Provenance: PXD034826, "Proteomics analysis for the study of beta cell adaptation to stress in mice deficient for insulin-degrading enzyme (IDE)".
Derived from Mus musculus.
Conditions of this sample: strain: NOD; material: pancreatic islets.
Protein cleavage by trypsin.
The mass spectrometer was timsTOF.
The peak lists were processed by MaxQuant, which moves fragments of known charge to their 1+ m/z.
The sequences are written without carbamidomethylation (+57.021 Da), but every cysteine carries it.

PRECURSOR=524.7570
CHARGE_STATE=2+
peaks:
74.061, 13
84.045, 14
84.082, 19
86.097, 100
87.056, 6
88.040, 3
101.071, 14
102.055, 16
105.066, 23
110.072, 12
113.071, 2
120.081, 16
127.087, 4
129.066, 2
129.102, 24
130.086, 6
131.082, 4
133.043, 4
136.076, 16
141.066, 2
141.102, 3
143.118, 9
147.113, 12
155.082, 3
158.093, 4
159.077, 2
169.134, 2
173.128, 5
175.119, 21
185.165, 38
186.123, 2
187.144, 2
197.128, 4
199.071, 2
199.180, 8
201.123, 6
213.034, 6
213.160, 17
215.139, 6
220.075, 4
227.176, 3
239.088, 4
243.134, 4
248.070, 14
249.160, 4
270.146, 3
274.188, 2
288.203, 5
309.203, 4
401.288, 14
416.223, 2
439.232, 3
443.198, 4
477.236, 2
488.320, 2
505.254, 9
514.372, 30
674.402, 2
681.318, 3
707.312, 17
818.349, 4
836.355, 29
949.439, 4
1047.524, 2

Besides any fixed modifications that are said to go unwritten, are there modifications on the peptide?
Yes, it carries deamidation on N5.

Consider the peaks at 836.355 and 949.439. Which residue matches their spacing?
It works out to 113.084, which fits leucine or isoleucine (L/I) (residue mass 113.084).

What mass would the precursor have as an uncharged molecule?
First m/z − 1.00728, then × 2: 1047.499 Da.

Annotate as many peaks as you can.
84.045  imm. E-18
86.097  imm. L/I
102.055  imm. E
158.093  y1-17
175.119  y1
185.165  a2
213.160  b2
505.254  y4
707.312  y6
818.349  y7-18
836.355  y7
949.439  y8

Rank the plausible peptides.
VLESN(deam)GSWR - near certain

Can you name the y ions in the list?
y1, y4, y6, y7 and y8.